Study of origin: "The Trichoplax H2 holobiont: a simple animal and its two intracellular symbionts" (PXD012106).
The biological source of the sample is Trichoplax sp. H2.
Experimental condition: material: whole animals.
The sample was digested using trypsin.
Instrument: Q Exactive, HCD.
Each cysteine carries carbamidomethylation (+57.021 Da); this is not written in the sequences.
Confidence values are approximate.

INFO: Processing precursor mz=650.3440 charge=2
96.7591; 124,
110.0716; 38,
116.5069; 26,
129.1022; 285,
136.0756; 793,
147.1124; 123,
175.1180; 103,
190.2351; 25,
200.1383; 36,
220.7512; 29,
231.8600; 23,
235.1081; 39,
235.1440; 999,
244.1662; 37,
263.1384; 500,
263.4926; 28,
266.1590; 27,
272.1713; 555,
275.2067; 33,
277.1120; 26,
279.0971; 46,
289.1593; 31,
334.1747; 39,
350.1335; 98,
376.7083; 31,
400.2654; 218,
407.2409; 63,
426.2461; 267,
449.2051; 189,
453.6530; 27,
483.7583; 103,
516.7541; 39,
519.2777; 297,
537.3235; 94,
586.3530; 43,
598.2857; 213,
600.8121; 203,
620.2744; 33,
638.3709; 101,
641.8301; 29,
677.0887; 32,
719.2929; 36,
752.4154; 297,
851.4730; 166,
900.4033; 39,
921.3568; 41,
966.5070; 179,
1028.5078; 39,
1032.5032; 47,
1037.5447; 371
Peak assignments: 175.1180: y1 +R; 272.1713: y2 +P; 400.2654: y3 +K; 537.3235: y4 +H; 638.3709: y5 +T; 752.4154: y6 +N; 376.7083: y6++; 851.4730: y7 +V; 426.2461: y7++; 966.5070: y8 +D; 483.7583: y8++; 1037.5447: y9 +A; 519.2777: y9++; 600.8121: y10++ +Y; 263.1384: b2 +VY; 334.1747: b3 +A; 449.2051: b4 +D; 1028.5078: b9; 235.1440: a2; 641.8301: prec-NH3++; 235.1081: internal-YA; 266.1590: internal-HK; 350.1335: internal-YAD; 110.0716: imm(H); 136.0756: imm(Y)
Matches:
- VYADVNTHKPR: very high
Chemical formula: C57H90N18O17
Error: +0.2 ppm
Matched intensity: 80%
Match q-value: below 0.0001
From protein: non-specific serine/threonine protein kinase (TRIADDRAFT_50201, B3RVG4)
Measured neutral mass: 1298.673 Da
Order not shown by the fragments: none